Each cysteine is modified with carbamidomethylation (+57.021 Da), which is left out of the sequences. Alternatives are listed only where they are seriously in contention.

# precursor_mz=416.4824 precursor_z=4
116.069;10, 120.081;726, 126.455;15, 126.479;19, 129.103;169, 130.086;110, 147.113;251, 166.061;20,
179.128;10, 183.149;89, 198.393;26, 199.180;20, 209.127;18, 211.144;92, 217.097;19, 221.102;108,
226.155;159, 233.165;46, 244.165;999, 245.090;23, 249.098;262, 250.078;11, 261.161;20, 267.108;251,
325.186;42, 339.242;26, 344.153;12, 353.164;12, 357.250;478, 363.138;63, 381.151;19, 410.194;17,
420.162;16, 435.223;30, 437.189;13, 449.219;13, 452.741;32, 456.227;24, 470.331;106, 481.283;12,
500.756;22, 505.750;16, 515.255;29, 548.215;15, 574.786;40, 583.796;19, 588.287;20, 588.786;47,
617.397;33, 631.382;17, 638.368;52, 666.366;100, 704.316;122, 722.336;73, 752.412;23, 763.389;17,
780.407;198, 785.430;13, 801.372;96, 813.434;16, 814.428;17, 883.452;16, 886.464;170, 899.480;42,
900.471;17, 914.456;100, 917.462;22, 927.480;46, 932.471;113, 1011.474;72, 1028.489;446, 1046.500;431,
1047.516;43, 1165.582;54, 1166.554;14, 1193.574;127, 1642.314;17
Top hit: EHNGQRPINFLLPK, very high
Formula: C75H119N23O20
Precursor mass error: +0.2 ppm
Matched intensity: 80%
Bonds covered: 10 of 13
Protein: Importin N-terminal domain-containing protein (SMACR_02551, A0A8S8ZGY0)
Order taken from the database: E1-H2, G4-R6
Assigned peaks: {"immonium F": 120.081, "y1-H2O": 129.103, "y1-NH3": 130.086, "y1": 147.113, "y3^2+": 179.128, "int(PI-CO)": 183.149, "int(PI)": 211.144, "y2-H2O": 226.155, "int(FL-CO)": 233.165, "y2": 244.165, "b2-H2O": 249.098, "int(FL)": 261.161, "b2": 267.108, "int(PIN)": 325.186, "y3": 357.250, "b3-H2O": 363.138, "b3": 381.151, "b7^2+": 410.194, "b4-H2O": 420.162, "int(HNGQ)": 437.189, "int(NGQR)": 456.227, "y4": 470.331, "b9-NH3^2+": 515.255, "b5-H2O": 548.215, "b10-H2O^2+": 588.287, "b10-NH3^2+": 588.786, "y5": 617.397, "b6-H2O": 704.316, "b6": 722.336, "b7-H2O": 801.372, "b8-H2O": 914.456, "b8": 932.471, "b9-H2O": 1028.489, "b9": 1046.500, "a10": 1165.582, "b10": 1193.574}

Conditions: Taxonomy: Sordaria macrospora. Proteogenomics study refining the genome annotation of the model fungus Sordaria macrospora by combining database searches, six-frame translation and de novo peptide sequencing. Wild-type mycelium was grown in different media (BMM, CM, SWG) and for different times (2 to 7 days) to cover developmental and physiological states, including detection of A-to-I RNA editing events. Sample conditions: strain: R19027 (wild type); genotype: wild type; genome: PRJNA391581; material: mycelium; time: 7 days; medium: BMM liquid medium; method: trypsin digestion, pH 8. Protein digestion was performed with trypsin.